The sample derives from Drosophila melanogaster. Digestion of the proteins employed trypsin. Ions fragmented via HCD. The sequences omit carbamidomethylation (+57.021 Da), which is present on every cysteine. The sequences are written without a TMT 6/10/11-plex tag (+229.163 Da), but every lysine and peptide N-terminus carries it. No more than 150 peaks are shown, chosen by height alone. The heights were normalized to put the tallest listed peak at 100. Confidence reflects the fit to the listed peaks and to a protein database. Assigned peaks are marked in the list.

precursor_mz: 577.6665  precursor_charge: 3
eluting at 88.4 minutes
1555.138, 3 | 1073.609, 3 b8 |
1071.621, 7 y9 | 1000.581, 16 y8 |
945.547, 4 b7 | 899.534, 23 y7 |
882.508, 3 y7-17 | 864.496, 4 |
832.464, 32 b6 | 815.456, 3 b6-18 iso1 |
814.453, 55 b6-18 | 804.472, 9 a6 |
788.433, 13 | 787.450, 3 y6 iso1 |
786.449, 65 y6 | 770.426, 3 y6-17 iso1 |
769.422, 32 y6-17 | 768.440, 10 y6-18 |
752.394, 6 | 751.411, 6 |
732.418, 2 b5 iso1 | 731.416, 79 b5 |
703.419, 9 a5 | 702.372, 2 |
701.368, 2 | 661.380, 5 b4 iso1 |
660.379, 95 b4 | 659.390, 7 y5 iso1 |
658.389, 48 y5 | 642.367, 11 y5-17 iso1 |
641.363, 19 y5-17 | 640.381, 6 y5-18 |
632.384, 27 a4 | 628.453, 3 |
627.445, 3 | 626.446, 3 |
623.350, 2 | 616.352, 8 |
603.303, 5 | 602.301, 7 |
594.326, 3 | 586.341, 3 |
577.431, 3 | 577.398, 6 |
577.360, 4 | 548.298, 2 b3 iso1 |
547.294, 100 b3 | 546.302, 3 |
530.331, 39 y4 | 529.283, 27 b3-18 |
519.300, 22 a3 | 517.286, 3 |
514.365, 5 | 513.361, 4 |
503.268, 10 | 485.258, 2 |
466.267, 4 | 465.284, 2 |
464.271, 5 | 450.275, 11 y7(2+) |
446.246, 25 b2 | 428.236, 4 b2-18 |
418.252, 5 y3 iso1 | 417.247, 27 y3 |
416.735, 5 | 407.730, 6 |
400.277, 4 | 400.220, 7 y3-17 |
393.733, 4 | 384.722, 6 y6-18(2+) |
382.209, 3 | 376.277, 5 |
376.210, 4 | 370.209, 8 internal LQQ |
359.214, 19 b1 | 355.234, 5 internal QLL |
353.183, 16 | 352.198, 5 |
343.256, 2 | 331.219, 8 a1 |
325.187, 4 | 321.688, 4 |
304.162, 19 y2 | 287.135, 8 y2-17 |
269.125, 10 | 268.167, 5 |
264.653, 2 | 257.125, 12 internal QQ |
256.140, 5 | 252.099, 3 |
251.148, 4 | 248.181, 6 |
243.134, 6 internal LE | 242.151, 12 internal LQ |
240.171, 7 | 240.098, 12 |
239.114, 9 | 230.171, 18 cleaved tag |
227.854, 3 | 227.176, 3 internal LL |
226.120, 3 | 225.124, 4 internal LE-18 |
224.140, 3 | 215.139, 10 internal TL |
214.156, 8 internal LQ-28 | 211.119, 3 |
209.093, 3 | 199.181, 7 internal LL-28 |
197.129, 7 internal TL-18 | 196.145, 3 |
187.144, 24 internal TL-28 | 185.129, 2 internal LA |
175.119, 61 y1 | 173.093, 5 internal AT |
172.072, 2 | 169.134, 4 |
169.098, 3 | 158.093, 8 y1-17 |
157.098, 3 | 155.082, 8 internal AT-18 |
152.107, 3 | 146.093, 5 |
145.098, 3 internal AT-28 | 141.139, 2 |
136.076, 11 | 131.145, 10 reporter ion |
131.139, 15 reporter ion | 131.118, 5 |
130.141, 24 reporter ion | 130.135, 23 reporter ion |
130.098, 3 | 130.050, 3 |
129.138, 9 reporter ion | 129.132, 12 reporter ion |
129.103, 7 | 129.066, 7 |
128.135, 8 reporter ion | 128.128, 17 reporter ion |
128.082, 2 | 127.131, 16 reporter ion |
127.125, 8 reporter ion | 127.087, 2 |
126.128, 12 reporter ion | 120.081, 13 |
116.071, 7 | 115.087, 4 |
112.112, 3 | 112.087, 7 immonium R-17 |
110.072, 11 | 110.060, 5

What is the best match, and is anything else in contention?
1. ESTLATLQQLLER - 99%

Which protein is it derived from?
Holocarboxylase synthetase, isoform C (Hcs, A0A0B4LGM5), residues 468 to 480.

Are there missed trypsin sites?
No missed sites.

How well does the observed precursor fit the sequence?
m/z calculated: 577.6665. Resulting error: 0.0 ppm.